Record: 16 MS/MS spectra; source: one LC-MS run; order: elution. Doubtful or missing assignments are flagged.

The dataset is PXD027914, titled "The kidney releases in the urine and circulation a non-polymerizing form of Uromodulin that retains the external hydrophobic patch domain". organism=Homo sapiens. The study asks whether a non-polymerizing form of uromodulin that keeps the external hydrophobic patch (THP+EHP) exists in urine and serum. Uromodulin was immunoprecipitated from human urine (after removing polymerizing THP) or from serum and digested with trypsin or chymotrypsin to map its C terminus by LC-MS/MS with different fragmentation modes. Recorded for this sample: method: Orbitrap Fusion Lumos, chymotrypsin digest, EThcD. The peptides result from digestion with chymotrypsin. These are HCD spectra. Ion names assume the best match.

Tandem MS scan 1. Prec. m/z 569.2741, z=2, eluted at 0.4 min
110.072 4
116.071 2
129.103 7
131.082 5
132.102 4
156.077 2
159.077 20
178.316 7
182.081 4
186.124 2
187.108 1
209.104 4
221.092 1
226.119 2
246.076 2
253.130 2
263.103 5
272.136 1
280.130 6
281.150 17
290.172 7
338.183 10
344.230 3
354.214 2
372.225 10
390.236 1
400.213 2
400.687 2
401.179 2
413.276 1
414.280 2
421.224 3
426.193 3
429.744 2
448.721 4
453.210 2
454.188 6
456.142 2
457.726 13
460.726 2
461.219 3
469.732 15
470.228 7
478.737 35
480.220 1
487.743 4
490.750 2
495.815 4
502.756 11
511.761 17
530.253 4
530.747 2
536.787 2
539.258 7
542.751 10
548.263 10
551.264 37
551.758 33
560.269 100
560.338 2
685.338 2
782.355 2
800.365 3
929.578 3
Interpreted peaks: 182.08 is y1 +Y; 338.18 is y2 +R; 453.21 is y3 +D; 511.76 is y7 2+; 272.14 is b2 +DR; 401.18 is b3 +E; 685.34 is b5 +QR; 800.37 is b6 +D; 400.69 is b6 2+; 478.74 is b7 2+ +R; 502.76 is y7-H2O 2+; 782.36 is b6-H2O; 469.73 is b7-H2O 2+; 470.23 is b7-NH3 2+; 560.27 is p-H2O 2+
Possible sequences:
1) DREQRDRY, fairly confident
Chemical formula: C45H72N18O17
Bond coverage: 6 of 7
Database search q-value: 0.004

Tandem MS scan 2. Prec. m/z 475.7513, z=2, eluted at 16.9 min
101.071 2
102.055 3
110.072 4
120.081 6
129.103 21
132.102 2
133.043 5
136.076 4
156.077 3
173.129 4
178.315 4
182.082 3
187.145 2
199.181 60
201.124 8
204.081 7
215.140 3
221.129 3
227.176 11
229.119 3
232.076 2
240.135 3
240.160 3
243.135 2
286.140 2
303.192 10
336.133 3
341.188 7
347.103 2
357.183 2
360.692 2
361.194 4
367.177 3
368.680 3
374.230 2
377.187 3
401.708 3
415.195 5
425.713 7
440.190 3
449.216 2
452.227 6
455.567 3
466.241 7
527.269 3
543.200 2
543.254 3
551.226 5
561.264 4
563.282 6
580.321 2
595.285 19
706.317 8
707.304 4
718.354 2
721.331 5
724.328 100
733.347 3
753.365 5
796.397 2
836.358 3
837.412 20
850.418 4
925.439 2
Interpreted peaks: 182.08 is y1 +Y; 466.24 is y3 +RQ; 595.29 is y4 +E; 724.33 is y5 +E; 837.41 is y6 +I; 227.18 is b2 +LI; 449.22 is y3-NH3; 706.32 is y5-H2O; 707.30 is y5-NH3; 199.18 is a2; 215.14 is internal IE-CO; 243.14 is internal IE; 415.20 is internal EER; 543.25 is internal EERQ; 101.07 is imm(Q); 102.06 is imm(E); 136.08 is imm(Y)
Possible sequences:
1) LIEERQY, fairly confident
Chemical formula: C42H67N11O14
Bond coverage: 5 of 6
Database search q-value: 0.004

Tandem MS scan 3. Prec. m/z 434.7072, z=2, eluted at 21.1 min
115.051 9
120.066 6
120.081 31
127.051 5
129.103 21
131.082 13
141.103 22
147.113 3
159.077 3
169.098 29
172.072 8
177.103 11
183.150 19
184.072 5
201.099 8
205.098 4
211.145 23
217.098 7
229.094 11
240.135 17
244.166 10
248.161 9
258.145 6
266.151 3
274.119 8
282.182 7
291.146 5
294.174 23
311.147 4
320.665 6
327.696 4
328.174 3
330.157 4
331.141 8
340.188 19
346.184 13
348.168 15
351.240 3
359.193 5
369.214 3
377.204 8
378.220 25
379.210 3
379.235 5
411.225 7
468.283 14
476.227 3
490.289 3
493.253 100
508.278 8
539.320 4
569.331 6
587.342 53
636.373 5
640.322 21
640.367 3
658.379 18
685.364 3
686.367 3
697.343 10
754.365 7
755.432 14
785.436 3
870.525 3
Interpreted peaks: 379.21 is y3 +GRF; 493.25 is y5 +GG; 640.32 is y6 +F; 320.67 is y6 2+; 697.34 is y7 +G; 754.37 is y8 +G; 115.05 is b2 +GG; 172.07 is b3 +G; 229.09 is b4 +G; 476.23 is y5-NH3; 201.10 is a4; 328.17 is internal GGGR; 120.08 is imm(F)
Possible sequences:
1) GGGGFGGGRF, fairly confident
Chemical formula: C38H53N13O11
Bond coverage: 5 of 9
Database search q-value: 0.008

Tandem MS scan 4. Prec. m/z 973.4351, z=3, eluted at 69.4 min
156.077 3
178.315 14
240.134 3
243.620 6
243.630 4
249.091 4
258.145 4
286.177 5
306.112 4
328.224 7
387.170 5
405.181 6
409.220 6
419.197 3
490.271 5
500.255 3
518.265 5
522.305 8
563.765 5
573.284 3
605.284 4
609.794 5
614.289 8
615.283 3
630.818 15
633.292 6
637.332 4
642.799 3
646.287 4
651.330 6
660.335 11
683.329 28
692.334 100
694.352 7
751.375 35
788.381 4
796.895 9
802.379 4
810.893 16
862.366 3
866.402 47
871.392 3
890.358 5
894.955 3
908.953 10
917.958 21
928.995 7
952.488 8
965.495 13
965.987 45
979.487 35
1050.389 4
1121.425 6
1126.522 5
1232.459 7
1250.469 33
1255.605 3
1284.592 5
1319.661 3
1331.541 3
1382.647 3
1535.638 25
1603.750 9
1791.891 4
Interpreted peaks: none made
Possible sequences: unidentified

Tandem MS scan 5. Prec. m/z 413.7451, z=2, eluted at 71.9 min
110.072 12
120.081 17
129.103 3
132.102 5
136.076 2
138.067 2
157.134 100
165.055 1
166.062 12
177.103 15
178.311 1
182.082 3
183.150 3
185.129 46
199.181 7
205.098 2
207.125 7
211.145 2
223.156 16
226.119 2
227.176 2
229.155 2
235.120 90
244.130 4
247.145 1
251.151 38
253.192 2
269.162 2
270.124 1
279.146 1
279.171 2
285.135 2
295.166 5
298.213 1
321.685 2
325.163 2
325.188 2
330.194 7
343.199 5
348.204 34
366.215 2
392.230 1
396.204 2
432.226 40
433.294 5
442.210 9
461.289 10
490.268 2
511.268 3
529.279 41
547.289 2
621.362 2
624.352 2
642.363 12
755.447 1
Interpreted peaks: 182.08 is y1 +Y; 295.17 is y2 +L; 432.23 is y3 +H; 529.28 is y4 +P; 642.36 is y5 +L; 321.69 is y5 2+; 755.45 is y6 +L; 185.13 is b2 +AL; 298.21 is b3 +L; 511.27 is y4-H2O; 157.13 is a2; 183.15 is internal LP-CO; 199.18 is internal LL-CO; 207.13 is internal PH-CO; 211.15 is internal LP; 223.16 is internal HL-CO; 227.18 is internal LL; 235.12 is internal PH; 251.15 is internal HL; 348.20 is internal LPH; 461.29 is internal LLPH; 110.07 is imm(H); 136.08 is imm(Y)
Possible sequences:
1) ALLPHLY, confident
Chemical formula: C41H63N9O9
Bond coverage: 6 of 6
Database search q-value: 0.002

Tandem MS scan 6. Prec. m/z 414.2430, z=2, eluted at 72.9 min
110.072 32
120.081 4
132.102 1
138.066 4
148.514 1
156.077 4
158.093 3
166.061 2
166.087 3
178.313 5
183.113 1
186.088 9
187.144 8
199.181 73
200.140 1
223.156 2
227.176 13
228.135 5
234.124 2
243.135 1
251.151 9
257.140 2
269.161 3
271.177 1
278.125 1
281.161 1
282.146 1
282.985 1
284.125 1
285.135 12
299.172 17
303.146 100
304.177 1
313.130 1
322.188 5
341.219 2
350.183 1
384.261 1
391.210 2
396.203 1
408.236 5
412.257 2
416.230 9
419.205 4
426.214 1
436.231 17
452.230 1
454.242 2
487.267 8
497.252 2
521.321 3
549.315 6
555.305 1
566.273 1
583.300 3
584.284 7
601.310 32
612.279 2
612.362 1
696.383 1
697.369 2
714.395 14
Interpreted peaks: 166.09 is y1 +F; 303.15 is y2 +H; 416.23 is y3 +I; 487.27 is y4 +A; 601.31 is y5 +N; 714.40 is y6 +L; 227.18 is b2 +LL; 341.22 is b3 +N; 412.26 is b4 +A; 285.14 is y2-H2O; 584.28 is y5-NH3; 697.37 is y6-NH3; 199.18 is a2; 384.26 is a4; 158.09 is internal NA-CO; 186.09 is internal NA; 200.14 is internal LN-CO; 223.16 is internal IH-CO; 228.14 is internal LN; 251.15 is internal IH; 299.17 is internal LNA; 322.19 is internal AIH; 436.23 is internal NAIH; 110.07 is imm(H); 120.08 is imm(F)
Possible sequences:
1) LLNAIHF, confident
Chemical formula: C40H62N10O9
Bond coverage: 6 of 6
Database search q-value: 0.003

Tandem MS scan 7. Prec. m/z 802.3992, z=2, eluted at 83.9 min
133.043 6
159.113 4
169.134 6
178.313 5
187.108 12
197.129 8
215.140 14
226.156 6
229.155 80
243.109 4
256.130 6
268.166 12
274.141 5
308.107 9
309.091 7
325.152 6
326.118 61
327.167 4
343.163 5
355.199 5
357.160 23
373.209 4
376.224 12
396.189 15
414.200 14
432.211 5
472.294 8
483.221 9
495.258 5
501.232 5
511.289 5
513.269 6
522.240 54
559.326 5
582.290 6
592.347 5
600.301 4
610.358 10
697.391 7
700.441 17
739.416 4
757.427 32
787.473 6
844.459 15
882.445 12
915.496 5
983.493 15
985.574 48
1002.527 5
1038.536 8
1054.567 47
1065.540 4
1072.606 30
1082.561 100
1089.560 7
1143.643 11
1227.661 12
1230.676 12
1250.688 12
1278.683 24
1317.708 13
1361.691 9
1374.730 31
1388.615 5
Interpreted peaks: 326.12 is y2 +C(+57.02)F; 522.24 is y4 +PV; 1361.69 is y12; 243.11 is b2 +NQ; 882.45 is b8; 983.49 is b9 +T; 1082.56 is b10 +V; 1278.68 is b12 +PV; 308.11 is y2-H2O; 1065.54 is b10-NH3; 1054.57 is a10; 1250.69 is a12; 357.16 is internal PVC(+57.02); 133.04 is imm(C(cam))
Possible sequences:
1) NQPRLGTDTVPVC(+57.02)F, fairly confident
Chemical formula: C69H110N20O22S
Bond coverage: 5 of 13
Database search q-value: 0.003

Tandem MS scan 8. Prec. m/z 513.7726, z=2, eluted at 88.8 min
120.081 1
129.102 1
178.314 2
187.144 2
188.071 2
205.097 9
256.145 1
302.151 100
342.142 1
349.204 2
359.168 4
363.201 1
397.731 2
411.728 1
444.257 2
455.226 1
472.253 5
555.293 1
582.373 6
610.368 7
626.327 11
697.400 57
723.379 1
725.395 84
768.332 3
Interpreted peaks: 205.10 is y1 +W; 302.15 is y2 +P; 555.29 is y5 +PGV; 359.17 is b3 +DSR; 472.25 is b4 +I; 626.33 is b6 +PG; 725.40 is b7 +V; 363.20 is b7 2+; 411.73 is b8 2+ +P; 342.14 is b3-NH3; 455.23 is b4-NH3; 444.26 is a4; 697.40 is a7
Possible sequences:
1) DSRIPGVPW, fairly confident
Chemical formula: C47H71N13O13
Bond coverage: 5 of 8
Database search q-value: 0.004

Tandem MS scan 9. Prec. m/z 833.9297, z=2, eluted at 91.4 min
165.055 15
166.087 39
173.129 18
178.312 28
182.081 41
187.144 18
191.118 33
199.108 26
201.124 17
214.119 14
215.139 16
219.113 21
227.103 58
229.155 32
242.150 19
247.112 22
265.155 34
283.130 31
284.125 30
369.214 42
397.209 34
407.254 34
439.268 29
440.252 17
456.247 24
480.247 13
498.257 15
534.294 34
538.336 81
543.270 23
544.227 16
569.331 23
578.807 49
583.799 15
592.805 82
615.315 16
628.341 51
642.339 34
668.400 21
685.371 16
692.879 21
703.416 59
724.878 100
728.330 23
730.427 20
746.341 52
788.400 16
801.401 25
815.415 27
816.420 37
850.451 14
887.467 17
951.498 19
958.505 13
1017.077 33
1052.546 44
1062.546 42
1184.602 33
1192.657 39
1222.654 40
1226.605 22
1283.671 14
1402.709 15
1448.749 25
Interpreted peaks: 166.09 is y1 +F; 265.16 is y2 +V; 703.42 is y6; 850.45 is y7 +M(+15.99); 951.50 is y8 +T; 1052.55 is y9 +T; 1222.65 is y11 +GL; 1448.75 is y13 +PE; 724.88 is y13 2+; 219.11 is b2 +FA; 615.32 is b6; 1402.71 is b13; 692.88 is y13-CH4SO 2+; 191.12 is a2; 284.13 is internal PEG; 397.21 is internal PEGL; 439.27 is internal PKNV; 498.26 is internal PEGLT; 538.34 is internal PKNVV
Possible sequences:
1) FAPEGLTTM(+15.99)PKNVVF, confident
Chemical formula: C77H119N17O22S
Bond coverage: 8 of 14
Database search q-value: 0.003

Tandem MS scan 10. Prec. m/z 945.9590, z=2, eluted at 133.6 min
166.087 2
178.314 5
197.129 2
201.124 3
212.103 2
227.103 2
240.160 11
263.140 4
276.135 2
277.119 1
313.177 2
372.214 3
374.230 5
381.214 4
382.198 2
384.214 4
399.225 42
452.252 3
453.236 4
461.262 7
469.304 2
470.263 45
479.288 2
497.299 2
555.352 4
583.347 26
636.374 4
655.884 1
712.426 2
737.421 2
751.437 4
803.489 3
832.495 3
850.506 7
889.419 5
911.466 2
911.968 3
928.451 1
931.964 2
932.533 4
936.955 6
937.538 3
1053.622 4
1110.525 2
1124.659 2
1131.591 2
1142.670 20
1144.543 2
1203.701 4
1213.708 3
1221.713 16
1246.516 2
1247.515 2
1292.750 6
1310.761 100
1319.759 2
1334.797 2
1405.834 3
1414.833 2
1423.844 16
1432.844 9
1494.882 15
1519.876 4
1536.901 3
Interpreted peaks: none made
Possible sequences: unidentified

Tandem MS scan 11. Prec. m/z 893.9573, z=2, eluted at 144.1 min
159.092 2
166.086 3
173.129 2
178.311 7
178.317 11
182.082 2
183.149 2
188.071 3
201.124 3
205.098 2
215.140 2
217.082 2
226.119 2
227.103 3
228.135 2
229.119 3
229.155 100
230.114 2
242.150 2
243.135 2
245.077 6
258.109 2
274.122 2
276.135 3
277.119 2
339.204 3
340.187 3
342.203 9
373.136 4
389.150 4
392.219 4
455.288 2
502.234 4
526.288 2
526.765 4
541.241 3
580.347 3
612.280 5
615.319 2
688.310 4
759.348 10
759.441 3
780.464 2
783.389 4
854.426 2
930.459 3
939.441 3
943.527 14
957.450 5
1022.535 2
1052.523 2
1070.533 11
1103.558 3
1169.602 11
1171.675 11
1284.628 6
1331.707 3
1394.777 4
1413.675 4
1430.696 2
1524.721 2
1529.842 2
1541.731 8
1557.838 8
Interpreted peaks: none made
Possible sequences: no reliable match

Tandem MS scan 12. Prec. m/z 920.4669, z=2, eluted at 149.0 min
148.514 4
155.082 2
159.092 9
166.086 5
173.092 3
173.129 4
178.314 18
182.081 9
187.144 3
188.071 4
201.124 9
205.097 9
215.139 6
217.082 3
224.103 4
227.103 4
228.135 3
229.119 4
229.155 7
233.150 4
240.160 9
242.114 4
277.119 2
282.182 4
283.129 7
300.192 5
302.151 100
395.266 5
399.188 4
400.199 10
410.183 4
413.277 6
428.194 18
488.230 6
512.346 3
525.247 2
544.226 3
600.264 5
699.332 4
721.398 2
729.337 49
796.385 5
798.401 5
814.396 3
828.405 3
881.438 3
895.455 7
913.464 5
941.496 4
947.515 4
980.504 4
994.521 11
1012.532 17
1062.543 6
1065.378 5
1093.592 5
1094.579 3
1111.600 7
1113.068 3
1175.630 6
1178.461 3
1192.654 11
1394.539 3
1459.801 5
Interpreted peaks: none made
Possible sequences: no peptide assigned

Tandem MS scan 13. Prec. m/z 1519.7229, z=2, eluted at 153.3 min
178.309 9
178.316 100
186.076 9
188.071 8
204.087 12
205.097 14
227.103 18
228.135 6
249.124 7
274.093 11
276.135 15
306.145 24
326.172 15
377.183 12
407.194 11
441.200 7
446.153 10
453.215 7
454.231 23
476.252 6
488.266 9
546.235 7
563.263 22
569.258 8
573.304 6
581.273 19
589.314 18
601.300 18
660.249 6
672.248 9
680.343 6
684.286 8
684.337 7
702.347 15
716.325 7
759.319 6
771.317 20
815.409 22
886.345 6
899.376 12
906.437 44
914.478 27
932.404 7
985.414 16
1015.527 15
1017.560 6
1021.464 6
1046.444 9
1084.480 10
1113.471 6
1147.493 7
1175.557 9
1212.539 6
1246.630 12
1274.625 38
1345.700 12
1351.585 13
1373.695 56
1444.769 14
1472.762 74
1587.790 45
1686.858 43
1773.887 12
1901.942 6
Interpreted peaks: none made
Possible sequences: unassigned
Some peaks fit a peptide that may have been co-isolated: MISRTPEVTC(+57.02)VVVDVSQDDPEVQFTW/2 at m/z 1519.22, with 205.10 is y1; 306.15 is y2; 453.22 is y3; 488.27 is b4; 581.27 is y4; 589.31 is b5; 680.34 is y5; 815.41 is b7; 906.44 is y7; 914.48 is b8; 1015.53 is b9; 1021.46 is y8; 1175.56 is b10; 1274.63 is b11; 1351.59 is y11; 1373.70 is b12; 1472.76 is b13; 1587.79 is b14; 1686.86 is b15; 1773.89 is b16; 1901.94 is b17

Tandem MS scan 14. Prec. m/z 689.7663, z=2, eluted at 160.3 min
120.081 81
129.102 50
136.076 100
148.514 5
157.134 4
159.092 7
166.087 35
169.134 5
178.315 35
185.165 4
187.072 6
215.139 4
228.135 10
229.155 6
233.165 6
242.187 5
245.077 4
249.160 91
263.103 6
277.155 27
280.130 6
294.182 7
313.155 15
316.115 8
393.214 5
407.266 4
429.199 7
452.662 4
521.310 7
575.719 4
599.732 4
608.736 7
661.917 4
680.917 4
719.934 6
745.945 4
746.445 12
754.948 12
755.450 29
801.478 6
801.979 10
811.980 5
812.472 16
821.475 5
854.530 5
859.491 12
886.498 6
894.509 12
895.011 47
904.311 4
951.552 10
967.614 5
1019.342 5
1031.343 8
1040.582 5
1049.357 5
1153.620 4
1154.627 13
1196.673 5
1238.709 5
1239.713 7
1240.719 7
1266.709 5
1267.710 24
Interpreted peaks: none made
Possible sequences: none found

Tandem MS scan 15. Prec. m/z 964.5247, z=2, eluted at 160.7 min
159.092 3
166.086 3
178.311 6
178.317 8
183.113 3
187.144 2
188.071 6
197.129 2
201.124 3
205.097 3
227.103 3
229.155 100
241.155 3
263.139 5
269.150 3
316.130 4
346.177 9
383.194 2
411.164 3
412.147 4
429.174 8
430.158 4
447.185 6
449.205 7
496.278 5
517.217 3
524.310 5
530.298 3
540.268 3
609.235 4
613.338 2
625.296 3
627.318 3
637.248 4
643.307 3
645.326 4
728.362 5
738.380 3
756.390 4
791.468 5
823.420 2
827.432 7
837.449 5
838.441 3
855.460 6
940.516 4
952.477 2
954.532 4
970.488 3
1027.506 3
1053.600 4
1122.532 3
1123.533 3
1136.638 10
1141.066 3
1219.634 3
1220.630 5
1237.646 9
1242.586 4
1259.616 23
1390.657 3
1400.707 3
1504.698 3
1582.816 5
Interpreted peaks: 229.16 is y2 +PL; 447.19 is b5; 643.31 is b7 +PV; 756.39 is b8 +L; 855.46 is b9 +V; 970.49 is b10 +D; 1027.51 is b11 +G; 1237.65 is b13 +PI; 1400.71 is b14 +Y; 429.17 is b5-H2O; 430.16 is b5-NH3; 625.30 is b7-H2O; 738.38 is b8-H2O; 837.45 is b9-H2O; 838.44 is b9-NH3; 952.48 is b10-H2O; 1219.63 is b13-H2O; 1220.63 is b13-NH3; 1582.82 is b16-H2O; 183.11 is internal VT-H2O; 197.13 is internal PV; 201.12 is internal VT; 263.14 is internal YV; 383.19 is internal DGPI; 524.31 is internal PVLVD
Possible sequences:
1) SSNGTPVLVDGPIYVTVPL, confident
Chemical formula: C88H142N20O28
Bond coverage: 9 of 18
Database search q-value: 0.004

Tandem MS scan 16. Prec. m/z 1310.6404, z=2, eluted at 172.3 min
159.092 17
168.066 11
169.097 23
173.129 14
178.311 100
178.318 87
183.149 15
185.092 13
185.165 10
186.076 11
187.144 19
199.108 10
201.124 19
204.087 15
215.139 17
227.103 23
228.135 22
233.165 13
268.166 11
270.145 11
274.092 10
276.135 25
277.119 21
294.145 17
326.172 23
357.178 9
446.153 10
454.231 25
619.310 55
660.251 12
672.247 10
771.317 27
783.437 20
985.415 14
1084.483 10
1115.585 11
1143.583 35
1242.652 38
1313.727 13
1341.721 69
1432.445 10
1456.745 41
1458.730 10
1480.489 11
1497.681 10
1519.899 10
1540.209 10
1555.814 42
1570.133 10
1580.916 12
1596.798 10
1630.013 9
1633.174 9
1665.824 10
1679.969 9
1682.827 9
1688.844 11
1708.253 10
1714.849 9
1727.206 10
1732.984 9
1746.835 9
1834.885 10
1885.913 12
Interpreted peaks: none made
Possible sequences: unidentified